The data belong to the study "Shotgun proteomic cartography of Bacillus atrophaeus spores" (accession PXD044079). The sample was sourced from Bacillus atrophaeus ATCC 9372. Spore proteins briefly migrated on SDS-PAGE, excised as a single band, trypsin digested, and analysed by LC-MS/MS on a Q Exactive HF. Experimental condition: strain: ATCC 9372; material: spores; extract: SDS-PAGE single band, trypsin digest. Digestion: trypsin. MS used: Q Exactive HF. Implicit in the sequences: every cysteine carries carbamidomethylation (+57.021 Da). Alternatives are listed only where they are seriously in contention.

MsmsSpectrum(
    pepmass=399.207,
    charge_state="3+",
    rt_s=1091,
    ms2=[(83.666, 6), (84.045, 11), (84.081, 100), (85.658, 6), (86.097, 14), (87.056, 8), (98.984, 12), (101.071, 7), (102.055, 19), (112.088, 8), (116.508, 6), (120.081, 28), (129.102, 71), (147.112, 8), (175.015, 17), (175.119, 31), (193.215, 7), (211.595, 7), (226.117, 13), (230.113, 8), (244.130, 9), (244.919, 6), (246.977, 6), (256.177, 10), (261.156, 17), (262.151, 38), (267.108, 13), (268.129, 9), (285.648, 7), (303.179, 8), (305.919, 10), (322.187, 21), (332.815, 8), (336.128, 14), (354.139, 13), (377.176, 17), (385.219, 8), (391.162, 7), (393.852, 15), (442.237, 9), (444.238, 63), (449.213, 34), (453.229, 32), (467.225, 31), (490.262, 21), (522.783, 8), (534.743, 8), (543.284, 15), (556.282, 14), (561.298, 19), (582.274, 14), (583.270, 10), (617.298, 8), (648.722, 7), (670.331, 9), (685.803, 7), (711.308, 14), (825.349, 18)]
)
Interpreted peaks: 147.112: y1+; 261.156: y2+; 490.262: y4+; 561.298: y5+; 267.108: b2+; 354.139: b3+; 467.225: b4+; 129.102: y1-H2O+; 244.130: y2-NH3+; 543.284: y5-H2O+; 336.128: b3-H2O+; 449.213: b4-H2O+; 617.298: b6-H2O+; 102.055: a1+; 84.045: Imm-E-H2O; 84.081: Imm-K-NH3; 86.097: Imm-L/I; 87.056: Imm-N; 101.071: Imm-Q
Best match: EHSLPAATQNK, 99%
Calculated mass: 1194.5993 Da | From protein: Amidohydrolase amhX (BATR1942_20150, A0ABM5M4H0) | Organism: Bacillus atrophaeus | Order taken from the database: E1-H2, P5-A6, T8-Q9
Likely also present: RVEGNNFDSR [z=3] - 175.119: y1+; 256.177: b2+; 262.151: y2+; 377.176: y3+; 385.219: b3+; 442.237: b4+; 556.282: b5+